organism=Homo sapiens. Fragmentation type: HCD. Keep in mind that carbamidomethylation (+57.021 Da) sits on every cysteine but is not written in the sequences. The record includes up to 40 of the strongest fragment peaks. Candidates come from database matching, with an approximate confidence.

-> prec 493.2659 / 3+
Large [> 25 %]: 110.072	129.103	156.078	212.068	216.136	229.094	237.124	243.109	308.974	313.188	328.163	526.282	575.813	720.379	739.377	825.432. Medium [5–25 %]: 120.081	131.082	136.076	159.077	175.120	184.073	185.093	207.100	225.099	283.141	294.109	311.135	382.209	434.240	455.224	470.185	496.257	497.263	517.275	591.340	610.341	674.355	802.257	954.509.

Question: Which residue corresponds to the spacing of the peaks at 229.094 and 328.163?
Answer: The observed gap, 99.069, agrees with the residue mass of valine (V), 99.068.

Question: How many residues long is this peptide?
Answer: Length: 15 residues.

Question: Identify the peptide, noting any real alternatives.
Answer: NNVVPSKPGASAISH [very high, 99%]

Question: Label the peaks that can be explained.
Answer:
- 110.072: immonium H
- 131.082: internal-AS-CO
- 156.078: y1+
- 159.077: internal-AS
- 185.093: internal-PS
- 212.068: b2-NH3+
- 216.136: internal-SK
- 225.099: y2-H2O+
- 229.094: b2+
- 243.109: y2+
- 311.135: b3-NH3+
- 313.188: internal-NVV
- 328.163: b3+
- 434.240: y9++
- 496.257: y5-H2O+
- 517.275: b11-H2O++
- 526.282: b11++
- 575.813: y12++
- 739.377: y8+
- 954.509: y10+

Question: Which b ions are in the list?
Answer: b2, b3 and b11.

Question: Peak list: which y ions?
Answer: y1, y2, y8, y9, y10 and y12.